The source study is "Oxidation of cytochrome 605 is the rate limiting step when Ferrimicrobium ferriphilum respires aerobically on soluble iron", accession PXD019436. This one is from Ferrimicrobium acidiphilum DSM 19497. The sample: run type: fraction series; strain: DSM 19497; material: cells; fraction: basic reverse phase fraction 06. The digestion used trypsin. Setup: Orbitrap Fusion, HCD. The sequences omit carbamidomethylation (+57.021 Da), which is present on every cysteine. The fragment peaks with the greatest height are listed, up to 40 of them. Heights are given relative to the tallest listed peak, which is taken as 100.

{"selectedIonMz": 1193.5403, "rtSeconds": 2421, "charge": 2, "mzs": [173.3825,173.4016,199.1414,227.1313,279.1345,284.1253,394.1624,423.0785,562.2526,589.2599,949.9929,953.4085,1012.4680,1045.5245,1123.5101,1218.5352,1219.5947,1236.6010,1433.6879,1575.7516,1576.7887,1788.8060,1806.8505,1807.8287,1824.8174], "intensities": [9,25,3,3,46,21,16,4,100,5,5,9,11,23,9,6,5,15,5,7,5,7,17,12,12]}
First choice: AIM[Oxidation]DAASGGYGLIDGTDTVPADPY [good, 90%]
PTMs: oxidation on M3
Elemental formula: C103H156N24O39S
Calculated mass: 2385.0682 Da
Error: -0.9 ppm
Identified fragments: y5 (562.2526), y2 (279.1345), internal PAD (284.1253), b19-H2O (1806.8505), y3 (394.1624), b13 (1236.6010), b19 (1824.8174), b10 (953.4085), b12 (1123.5101), b6 (589.2599), y14 (1433.6879)